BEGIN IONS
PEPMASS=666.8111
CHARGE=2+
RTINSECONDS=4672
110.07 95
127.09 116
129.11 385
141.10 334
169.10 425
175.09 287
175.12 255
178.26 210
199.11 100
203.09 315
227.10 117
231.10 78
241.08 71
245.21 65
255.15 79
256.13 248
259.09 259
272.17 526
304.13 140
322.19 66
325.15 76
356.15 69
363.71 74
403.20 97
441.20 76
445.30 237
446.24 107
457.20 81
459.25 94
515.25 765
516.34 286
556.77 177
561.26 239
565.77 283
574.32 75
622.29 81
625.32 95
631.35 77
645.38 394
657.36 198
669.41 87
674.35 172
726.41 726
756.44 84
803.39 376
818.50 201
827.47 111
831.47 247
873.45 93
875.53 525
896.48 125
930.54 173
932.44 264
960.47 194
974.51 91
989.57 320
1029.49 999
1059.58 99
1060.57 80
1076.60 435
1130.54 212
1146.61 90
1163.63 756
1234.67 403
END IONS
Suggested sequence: AMTPEEIDEAAR
Est. probability: 0.99
Mods: none
Error: +3.7 ppm
Matched intensity: 32%
Cleavages seen: 8 of 11
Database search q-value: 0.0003
From protein: Probable cytochrome-c protein (RHE_CH00981, Q2KBJ4)
Protein's organism: Rhizobium etli
Measured neutral mass: 1331.608 Da
Annotated peaks: 1029.49 y9; 515.25 y9²⁺; 803.39 y7; 203.09 b2; 175.09 a2; 565.77 y10²⁺; 932.44 y8; 175.12 y1; 561.26 y5; 1130.54 y10; 556.77 y10-H2O²⁺; 674.35 y6; 304.13 b3; 446.24 y4; 622.29 y11-H2O²⁺; 356.15 int PEE
Looks chimeric with: EEISM[+15.9949]PGLHFR [z=2] - 259.09 b2; 322.19 y2; 459.25 y3; 726.41 y6; 873.45 y7; 960.47 y8

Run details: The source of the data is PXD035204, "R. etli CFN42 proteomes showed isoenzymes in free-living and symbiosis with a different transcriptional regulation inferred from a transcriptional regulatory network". Sample species: Rhizobium etli CFN 42. Comparative proteomics of Rhizobium etli CFN42 grown free-living for 6 h in ammonium-succinate minimal medium versus bacteroids isolated from Phaseolus vulgaris nodules at 18 days post-inoculation. Protein profiles were used to identify condition-specific isoenzymes and to infer transcriptional regulatory networks for each state. enzyme=trypsin. The instrument in this experiment was LTQ; ions were fragmented by HCD.